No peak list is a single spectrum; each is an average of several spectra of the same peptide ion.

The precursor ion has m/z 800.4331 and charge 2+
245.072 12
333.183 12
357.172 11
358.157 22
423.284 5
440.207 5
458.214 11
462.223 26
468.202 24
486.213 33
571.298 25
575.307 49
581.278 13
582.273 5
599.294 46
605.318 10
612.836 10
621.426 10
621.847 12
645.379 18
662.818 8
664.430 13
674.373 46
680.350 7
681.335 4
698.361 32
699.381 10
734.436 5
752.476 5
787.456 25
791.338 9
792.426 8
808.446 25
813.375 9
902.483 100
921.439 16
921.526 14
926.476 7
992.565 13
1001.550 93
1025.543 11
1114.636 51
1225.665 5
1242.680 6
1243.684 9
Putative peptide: EDLQLVDLVLESAR (99%)
Chemical formula: C69H118N18O25 | Intensity explained: 78% | Residues the ladder does not order: E1-D2, S12-R14
Assignments: y8 at 902.483, y9 at 1001.550, y10 at 1114.636, y5 at 575.307, b5 at 599.294, y6 at 674.373, b4 at 486.213, b6 at 698.361, y4 at 462.223, a5 at 571.298, y7 at 787.456, b4-H2O at 468.202, b3 at 358.157, b5-H2O at 581.278, b2 at 245.072, y11++ at 621.847, y3 at 333.183, internal-DLQ at 357.172, a4 at 458.214, b9 at 1025.543, y11-H2O++ at 612.836, b8 at 926.476, b6-H2O at 680.350, y11 at 1242.680, b5-NH3 at 582.273, y11-NH3 at 1225.665, b6-NH3 at 681.335

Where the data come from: Sample organism: Zea mays. The peptide ions were fragmented by CID.